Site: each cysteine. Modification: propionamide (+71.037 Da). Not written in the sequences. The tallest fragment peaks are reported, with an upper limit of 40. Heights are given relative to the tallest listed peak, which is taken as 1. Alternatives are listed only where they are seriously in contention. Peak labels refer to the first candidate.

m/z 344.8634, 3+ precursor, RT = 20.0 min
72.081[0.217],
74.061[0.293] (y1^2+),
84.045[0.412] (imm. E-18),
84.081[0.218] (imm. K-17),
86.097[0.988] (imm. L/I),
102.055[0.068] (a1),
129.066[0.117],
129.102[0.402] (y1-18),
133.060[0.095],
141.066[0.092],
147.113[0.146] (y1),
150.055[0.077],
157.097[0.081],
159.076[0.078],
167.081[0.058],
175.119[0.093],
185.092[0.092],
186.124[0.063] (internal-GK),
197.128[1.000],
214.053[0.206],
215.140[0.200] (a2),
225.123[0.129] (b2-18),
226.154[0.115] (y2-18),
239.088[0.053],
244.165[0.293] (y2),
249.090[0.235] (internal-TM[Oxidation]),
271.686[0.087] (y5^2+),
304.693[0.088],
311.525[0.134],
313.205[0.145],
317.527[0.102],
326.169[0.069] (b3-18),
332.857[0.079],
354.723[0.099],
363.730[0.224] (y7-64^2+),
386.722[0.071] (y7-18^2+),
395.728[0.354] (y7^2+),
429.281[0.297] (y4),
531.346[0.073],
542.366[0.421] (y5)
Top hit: ELTM[Oxidation]LGKPK
ID confidence: almost certain
Mods: oxidation on M4
Calculated monoisotopic mass: 1031.5685 Da
Explained intensity: 63%
Bonds covered: 5 of 8
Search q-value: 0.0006
Taxon: Bos taurus
Measured neutral mass: 1031.568 Da

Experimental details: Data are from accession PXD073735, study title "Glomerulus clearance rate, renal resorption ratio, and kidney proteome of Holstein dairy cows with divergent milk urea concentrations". The specimen is from Bos taurus. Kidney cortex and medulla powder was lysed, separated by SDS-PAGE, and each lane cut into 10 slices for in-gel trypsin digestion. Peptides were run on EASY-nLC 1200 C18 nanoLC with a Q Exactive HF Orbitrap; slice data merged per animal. Sample details: strain: German Holstein; material: kidney cortex and medulla; medium: total mixed ration, 15% crude protein. The protease used was trypsin. Analysis was carried out on Q Exactive HF.